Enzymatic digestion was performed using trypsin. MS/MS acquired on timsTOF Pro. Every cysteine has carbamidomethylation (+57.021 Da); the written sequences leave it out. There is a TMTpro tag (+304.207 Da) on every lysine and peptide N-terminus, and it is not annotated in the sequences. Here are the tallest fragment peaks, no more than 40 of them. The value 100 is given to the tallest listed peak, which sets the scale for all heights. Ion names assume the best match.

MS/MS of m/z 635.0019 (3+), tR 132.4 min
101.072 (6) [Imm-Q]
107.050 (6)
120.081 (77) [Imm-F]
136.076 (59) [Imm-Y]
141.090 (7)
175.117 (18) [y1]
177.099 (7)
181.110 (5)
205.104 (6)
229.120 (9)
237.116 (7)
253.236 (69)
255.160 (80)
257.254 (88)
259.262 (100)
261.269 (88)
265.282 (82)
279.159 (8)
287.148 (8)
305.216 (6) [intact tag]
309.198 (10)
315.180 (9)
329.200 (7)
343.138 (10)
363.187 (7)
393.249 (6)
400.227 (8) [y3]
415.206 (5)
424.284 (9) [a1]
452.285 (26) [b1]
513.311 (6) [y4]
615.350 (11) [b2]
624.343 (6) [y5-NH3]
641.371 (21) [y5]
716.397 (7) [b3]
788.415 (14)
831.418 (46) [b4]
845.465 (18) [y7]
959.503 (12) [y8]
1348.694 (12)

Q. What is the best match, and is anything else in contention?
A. {"FYTDLNGFQIQPR": "secure"}

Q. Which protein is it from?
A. Alpha-mannosidase (Man2a1, A0A8C2LPL6), residues 892 to 904 (other genes whose proteins hold it: 1).

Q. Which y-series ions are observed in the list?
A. y1, y3, y4, y5, y7 and y8.

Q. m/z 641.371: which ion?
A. m/z 641.371 = y5; the last 5 residues (QIQPR), charge 1+.

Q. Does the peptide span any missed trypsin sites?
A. No missed sites.